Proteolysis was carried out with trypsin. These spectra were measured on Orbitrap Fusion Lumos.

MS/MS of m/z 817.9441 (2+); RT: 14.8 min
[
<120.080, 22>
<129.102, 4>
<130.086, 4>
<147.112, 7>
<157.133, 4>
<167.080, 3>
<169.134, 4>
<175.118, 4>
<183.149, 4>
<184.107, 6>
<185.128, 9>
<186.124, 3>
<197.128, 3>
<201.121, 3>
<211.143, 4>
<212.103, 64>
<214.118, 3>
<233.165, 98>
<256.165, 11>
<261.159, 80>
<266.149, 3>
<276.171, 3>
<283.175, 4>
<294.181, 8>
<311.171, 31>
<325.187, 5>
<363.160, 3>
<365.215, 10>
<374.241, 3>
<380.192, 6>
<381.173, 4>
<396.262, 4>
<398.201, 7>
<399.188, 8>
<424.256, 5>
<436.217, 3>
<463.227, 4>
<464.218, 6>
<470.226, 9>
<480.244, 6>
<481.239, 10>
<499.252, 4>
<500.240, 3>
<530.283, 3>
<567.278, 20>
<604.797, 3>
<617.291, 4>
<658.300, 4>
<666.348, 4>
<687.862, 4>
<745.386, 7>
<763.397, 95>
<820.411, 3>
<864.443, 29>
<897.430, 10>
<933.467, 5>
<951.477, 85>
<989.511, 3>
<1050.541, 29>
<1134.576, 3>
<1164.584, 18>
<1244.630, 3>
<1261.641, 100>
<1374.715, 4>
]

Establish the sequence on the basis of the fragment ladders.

The precursor at m/z 817.9441, charge 2+, has a neutral mass of 1633.874 Da.

Stepping through the y ions from the C-terminus, beginning from water plus a proton (19.018):
y1 147.112: +128.094 = K
y2 294.181: +147.069 = F
y3 365.215: +71.034 = A
y4 480.244: +115.029 = D
y5 567.278: +87.034 = S
y6 666.348: +99.070 = V
y7 763.397: +97.049 = P
y8 864.443: +101.046 = T
y9 951.477: +87.034 = S
y10 1050.541: +99.064 = V
y11 1164.584: +114.043 = N
y12 1261.641: +97.057 = P
y13 1374.715: +113.074 = L/I
From the final y ion to the full peptide (MH+): 260.17 = a mass that would fit F + L/I

b ions read from the N-terminal end; the starting point is a proton (1.007):
b2 261.159: +260.152 = a mass that would fit F + L/I
b3 374.241: +113.082 = L/I

These steps get as far as [260.152 Da]LPNVSTPVSDAFK, leaving the gaps open. L = Leu or Ile.

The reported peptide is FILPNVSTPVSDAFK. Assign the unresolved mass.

FI weighs 260.152, for the gap of 260.152.
Its calculated mass is 1633.872 Da, and the precursor gives 1633.874.

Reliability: 0.99
Assigned peaks: 120.08: imm. F, 129.10: y1-18, 130.09: y1-17, 147.11: y1, 169.13: PV-28 internal, 183.15: LP-28 internal, 184.11: PN-28 internal, 186.12: NV-28 internal, 197.13: PV internal, 211.14: LP internal, 212.10: PN internal, 214.12: NV internal, 233.17: a2, 261.16: b2, 276.17: y2-18, 294.18: y2, 311.17: PNV internal, 325.19: LPN internal, 365.22: y3, 374.24: b3, 398.20: PNVS internal, 399.19: PVSD internal, 424.26: LPNV internal, 470.23: PVSDA internal, 480.24: y4, 499.25: PNVST internal, 567.28: y5, 617.29: PVSDAF internal, 666.35: y6, 687.86: y13^2+, 745.39: y7-18, 763.40: y7, 864.44: y8, 933.47: y9-18, 951.48: y9, 1050.54: y10, 1164.58: y11, 1261.64: y12, 1374.72: y13